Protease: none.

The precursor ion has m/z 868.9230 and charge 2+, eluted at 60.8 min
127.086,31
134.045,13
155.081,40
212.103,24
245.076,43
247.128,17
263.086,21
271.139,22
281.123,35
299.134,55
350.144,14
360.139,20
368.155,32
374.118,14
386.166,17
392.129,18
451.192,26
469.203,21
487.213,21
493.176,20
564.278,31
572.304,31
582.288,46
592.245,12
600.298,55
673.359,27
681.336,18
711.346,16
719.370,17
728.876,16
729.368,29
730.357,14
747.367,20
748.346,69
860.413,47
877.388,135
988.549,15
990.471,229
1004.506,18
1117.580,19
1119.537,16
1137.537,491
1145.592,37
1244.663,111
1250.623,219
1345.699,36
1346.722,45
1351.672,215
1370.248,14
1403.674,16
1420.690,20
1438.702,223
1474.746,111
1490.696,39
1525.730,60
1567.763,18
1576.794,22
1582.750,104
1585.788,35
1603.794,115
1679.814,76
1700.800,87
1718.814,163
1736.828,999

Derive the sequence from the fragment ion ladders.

Precursor m/z = 868.9230, charge = 2+, neutral mass = 1735.831 Da.

With water plus a proton (19.018) as the starting point, the y ladder from the C-terminus reads:
y1 134.045: +115.027 = D
y2 263.086: +129.041 = E
y3 392.129: +129.043 = E
y4 493.176: +101.047 = T
y5 592.245: +99.069 = V
y6 748.346: +156.101 = R
y7 877.388: +129.042 = E
y8 990.471: +113.083 = L/I
y9 1137.537: +147.066 = F
y10 1250.623: +113.086 = L/I
y11 1351.672: +101.049 = T
y12 1438.702: +87.030 = S
y13 1525.730: +87.028 = S
y14 1582.750: +57.020 = G
y15 1679.814: +97.064 = P
How far from the last y ion to MH+? 57.02 = G

From the N-terminus, the b series, with one proton (1.007) as its origin:
b2 155.081: +154.074 = a gap that could be G + P
b3 212.103: +57.022 = G
b4 299.134: +87.031 = S
b5 386.166: +87.032 = S
b6 487.213: +101.047 = T
b7 600.298: +113.085 = L/I
b8 747.367: +147.069 = F
b? 1145.592: +398.225 = a stretch that the mass alone does not identify
b? 1244.663: +99.071 = V
b? 1345.699: +101.036 = T
b? 1474.746: +129.047 = E
b? 1603.794: +129.048 = E
The gap from the last b ion to the whole peptide (MH+, less water) is 115.03, which corresponds to D

The matching peptide is GPGSSTLFIERVTEED; 1735.826 Da is its calculated mass. Caveat: nothing in these steps tells L from I.

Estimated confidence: almost certain
Fragment annotation:
m/z 134.045: y1
m/z 263.086: y2
m/z 392.129: y3
m/z 493.176: y4
m/z 592.245: y5
m/z 748.346: y6
m/z 877.388: y7
m/z 990.471: y8
m/z 1137.537: y9
m/z 1250.623: y10
m/z 1351.672: y11
m/z 1438.702: y12
m/z 1525.730: y13
m/z 1582.750: y14
m/z 1679.814: y15
m/z 155.081: b2
m/z 212.103: b3
m/z 299.134: b4
m/z 386.166: b5
m/z 487.213: b6
m/z 600.298: b7
m/z 747.367: b8
m/z 1145.592: b11
m/z 1244.663: b12
m/z 1345.699: b13
m/z 673.359: b13^2+
m/z 1474.746: b14
m/z 1603.794: b15
m/z 245.076: y2-18
m/z 374.118: y3-18
m/z 1119.537: y9-18
m/z 1420.690: y12-18
m/z 711.346: y12-17^2+
m/z 281.123: b4-18
m/z 368.155: b5-18
m/z 469.203: b6-18
m/z 582.288: b7-18
m/z 728.876: b14-18^2+
m/z 1585.788: b15-18
m/z 127.086: a2
m/z 271.139: a4
m/z 572.304: a7
m/z 719.370: a8
m/z 860.413: precursor-17^2+
m/z 1736.828: precursor
m/z 360.139: internal TEE